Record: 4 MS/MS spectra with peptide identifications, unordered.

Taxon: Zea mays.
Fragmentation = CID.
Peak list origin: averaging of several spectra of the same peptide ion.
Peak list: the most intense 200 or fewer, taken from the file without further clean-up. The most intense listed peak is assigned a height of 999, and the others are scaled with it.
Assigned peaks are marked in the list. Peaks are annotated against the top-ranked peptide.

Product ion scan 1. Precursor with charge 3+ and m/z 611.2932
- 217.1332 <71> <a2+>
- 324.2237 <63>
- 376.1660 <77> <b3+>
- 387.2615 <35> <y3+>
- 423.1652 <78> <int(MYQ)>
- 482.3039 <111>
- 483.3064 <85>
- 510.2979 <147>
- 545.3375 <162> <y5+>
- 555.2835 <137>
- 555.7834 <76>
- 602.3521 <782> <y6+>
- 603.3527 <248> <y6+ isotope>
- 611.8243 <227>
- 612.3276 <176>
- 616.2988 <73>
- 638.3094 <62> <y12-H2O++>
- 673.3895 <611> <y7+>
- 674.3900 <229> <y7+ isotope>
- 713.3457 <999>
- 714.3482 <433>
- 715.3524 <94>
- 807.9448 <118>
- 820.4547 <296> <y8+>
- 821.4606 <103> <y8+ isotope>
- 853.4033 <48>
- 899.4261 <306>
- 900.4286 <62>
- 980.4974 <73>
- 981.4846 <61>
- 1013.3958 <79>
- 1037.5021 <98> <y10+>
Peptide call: LMMYQQGC(cam)FAGGTVLR [99%]
Share of listed intensity explained: 46%

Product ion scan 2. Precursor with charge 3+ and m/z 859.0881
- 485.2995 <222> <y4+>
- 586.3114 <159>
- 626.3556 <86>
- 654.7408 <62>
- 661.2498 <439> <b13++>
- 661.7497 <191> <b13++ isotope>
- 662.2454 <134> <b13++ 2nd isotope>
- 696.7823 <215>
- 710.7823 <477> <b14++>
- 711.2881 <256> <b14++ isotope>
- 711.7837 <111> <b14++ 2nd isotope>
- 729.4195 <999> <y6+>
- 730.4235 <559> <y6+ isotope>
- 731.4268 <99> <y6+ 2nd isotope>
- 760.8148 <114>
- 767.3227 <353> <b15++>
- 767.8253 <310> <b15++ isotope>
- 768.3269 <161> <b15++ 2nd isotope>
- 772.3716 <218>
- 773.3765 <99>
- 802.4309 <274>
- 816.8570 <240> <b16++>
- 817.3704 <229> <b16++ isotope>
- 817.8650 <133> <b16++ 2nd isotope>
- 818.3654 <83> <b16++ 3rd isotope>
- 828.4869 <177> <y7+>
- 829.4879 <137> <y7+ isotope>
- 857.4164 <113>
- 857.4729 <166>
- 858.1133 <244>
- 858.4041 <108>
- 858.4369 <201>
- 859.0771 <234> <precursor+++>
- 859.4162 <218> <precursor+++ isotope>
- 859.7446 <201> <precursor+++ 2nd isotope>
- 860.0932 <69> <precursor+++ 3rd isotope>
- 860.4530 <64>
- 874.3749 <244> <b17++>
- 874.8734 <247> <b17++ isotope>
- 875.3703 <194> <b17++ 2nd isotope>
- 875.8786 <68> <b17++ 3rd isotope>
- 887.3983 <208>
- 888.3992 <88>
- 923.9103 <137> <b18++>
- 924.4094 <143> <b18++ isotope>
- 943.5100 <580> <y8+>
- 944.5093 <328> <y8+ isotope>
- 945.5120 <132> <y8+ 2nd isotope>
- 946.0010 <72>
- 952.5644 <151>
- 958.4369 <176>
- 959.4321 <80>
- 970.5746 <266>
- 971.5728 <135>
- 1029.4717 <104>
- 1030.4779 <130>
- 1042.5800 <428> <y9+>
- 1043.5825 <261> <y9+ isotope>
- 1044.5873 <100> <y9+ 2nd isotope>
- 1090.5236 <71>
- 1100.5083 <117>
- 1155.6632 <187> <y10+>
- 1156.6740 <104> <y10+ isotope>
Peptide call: LSGN(deam)GAHSSAC(cam)YDVLVDVPFPLQK [90%]
Share of listed intensity explained: 71%

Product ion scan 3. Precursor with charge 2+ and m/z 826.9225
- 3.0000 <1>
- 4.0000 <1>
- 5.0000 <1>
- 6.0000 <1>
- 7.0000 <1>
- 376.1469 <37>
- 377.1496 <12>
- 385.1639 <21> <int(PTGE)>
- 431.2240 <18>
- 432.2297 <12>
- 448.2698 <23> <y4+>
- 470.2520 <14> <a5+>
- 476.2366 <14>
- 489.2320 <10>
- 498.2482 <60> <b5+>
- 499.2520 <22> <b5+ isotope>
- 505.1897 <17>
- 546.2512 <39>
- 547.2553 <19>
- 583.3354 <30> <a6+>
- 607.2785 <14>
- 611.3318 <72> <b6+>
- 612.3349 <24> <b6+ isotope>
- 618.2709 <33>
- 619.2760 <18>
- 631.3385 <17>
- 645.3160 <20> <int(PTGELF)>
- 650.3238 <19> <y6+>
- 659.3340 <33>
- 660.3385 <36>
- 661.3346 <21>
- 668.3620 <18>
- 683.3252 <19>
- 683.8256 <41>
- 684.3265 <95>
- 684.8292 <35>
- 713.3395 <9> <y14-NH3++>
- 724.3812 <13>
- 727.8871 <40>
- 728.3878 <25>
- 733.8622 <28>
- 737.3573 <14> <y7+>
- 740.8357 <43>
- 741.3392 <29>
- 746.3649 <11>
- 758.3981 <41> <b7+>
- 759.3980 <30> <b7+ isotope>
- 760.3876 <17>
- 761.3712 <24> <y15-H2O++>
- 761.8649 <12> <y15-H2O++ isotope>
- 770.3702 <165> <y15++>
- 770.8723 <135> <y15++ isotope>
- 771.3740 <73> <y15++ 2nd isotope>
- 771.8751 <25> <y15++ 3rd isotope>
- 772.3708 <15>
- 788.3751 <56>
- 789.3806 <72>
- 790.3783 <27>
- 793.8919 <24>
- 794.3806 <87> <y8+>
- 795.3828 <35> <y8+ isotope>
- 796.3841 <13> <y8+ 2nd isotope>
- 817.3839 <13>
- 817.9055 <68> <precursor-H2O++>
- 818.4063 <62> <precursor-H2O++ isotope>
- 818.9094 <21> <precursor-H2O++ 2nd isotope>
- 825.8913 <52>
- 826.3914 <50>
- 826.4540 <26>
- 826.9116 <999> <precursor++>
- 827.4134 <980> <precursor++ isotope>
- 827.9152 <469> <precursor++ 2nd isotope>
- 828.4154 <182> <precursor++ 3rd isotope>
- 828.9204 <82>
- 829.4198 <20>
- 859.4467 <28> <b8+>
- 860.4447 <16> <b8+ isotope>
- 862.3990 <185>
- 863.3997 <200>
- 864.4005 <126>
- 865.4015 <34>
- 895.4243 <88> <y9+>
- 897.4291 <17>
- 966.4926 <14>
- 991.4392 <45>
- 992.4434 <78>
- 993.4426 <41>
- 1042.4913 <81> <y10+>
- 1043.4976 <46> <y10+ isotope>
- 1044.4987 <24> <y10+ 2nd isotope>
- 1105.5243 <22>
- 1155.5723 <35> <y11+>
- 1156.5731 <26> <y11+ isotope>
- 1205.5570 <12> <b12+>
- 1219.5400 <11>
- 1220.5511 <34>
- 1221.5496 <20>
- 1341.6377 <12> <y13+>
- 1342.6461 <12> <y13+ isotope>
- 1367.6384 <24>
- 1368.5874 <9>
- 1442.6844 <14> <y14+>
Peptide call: LPTGELFTGSSDSTIK [99%]
Share of listed intensity explained: 67%

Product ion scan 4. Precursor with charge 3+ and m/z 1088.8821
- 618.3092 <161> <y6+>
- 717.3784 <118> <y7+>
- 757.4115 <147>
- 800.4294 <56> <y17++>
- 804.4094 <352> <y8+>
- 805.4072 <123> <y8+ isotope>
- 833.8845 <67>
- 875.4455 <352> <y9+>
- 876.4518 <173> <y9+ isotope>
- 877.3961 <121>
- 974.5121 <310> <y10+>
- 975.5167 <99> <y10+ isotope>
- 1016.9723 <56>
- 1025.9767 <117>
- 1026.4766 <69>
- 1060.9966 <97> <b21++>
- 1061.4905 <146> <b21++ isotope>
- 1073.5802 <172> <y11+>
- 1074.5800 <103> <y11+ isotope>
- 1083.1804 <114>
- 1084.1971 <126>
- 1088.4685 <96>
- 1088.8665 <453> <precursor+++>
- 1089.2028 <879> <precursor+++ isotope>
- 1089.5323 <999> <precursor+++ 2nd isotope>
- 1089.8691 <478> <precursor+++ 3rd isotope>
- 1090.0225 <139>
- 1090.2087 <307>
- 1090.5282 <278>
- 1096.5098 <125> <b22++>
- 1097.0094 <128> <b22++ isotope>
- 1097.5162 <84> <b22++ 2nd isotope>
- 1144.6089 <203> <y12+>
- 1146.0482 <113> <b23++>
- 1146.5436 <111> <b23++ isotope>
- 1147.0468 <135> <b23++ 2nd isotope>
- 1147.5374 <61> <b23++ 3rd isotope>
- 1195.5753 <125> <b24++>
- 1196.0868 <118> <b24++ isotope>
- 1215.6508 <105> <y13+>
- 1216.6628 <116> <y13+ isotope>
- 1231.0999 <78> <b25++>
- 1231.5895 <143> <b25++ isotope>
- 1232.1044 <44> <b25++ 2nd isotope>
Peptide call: MFIGADVNHPSPGNVESPSIAAVVASVNSGVNK [90%]
Share of listed intensity explained: 80%